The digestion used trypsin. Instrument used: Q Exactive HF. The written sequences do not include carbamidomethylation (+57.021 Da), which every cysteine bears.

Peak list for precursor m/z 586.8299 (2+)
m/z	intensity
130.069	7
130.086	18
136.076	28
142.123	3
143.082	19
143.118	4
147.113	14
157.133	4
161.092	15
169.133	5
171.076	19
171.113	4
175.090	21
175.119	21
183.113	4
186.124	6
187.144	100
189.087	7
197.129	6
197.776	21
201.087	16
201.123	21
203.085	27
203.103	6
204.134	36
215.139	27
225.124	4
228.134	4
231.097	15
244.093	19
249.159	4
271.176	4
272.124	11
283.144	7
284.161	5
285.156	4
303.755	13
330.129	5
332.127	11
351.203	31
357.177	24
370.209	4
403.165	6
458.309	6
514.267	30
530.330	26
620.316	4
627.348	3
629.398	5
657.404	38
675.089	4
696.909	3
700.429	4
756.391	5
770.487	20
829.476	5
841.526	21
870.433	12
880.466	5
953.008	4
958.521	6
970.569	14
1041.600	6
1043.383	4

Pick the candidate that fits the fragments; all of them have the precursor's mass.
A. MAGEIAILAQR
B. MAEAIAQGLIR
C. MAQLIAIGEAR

Best fit: B

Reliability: 99%
Peak annotations: 175.119 y1+, 458.309 y4+, 657.404 y6+, 770.487 y7+, 841.526 y8+, 970.569 y9+, 1041.600 y10+, 203.085 b2+, 332.127 b3+, 403.165 b4+, 271.176 y2-NH3+, 175.090 a2+, 272.124 int AEA, 370.209 int IAQG